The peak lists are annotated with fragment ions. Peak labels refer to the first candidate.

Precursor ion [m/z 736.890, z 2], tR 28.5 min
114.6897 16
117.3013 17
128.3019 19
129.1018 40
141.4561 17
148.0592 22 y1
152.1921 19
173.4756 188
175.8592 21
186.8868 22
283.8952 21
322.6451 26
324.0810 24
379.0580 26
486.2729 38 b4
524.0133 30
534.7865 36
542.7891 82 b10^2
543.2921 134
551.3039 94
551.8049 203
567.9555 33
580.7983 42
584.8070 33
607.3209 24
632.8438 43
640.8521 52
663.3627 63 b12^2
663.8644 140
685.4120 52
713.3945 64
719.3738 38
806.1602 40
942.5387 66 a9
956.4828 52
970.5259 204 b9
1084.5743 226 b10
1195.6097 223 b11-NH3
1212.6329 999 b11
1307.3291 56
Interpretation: IFQPEGKIGNQLE [moderate, 75%]

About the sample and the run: Biological source: Homo sapiens. Was there a digestion step? No, the peptides were measured without protease treatment. Instrument for these spectra: Orbitrap Fusion.